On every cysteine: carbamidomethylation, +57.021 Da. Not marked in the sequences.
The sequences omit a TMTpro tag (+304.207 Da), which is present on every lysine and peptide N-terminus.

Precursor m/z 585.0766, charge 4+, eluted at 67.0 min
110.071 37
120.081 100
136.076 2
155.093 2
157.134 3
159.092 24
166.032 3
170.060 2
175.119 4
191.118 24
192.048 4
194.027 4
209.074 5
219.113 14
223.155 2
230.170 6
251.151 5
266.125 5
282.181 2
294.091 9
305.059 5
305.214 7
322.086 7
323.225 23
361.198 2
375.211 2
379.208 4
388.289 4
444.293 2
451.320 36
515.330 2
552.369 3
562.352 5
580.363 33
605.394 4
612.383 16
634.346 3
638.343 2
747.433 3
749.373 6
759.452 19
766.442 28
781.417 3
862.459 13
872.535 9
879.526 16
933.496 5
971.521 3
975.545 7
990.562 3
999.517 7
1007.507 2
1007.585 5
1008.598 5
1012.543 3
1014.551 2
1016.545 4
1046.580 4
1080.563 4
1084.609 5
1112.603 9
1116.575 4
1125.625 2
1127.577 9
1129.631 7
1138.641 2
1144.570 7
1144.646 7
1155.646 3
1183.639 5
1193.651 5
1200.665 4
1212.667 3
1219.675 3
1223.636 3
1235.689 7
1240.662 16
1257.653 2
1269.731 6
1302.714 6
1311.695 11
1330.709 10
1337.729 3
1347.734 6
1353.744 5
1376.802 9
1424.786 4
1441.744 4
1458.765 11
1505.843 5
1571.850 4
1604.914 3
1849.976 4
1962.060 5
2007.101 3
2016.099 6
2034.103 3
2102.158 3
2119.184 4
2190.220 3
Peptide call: FAIDSNQLHQLWEK - 0.99
Molecular formula: C95[13C]14H167N23[15N]4O29
Theoretical neutral mass: 2336.2774 Da
Precursor error: -0.0 ppm
Intensity explained: 46%
Backbone bonds with an ion: 7 of 13
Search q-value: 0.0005
Observed mass: 2336.277 Da
Matched peaks:
m/z 451.320: y1
m/z 580.363: y2
m/z 766.442: y3
m/z 879.526: y4
m/z 1007.585: y5
m/z 1144.646: y6
m/z 1080.563: b7
m/z 1193.651: b8
m/z 1330.709: b9
m/z 1458.765: b10
m/z 1571.850: b11
m/z 562.352: y2-H2O
m/z 375.211: y3-NH3++
m/z 990.562: y5-NH3
m/z 1441.744: b10-NH3
m/z 1302.714: a9
m/z 223.155: int(LH-CO)
m/z 251.151: int(LH)
m/z 266.125: int(HQ)
m/z 379.208: int(QLH)
m/z 110.071: Imm-H
m/z 120.081: Imm-F
m/z 159.092: Imm-W
m/z 305.214: intact tag

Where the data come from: Sample source (organism): Rattus norvegicus. The sample: material: hippocampus; time: young adult (8 weeks old at start); tmt mix: ethanol gavage and water gavage rats; fraction: 14. Proteolytic enzyme: trypsin. Note that the instrument was Q Exactive HF.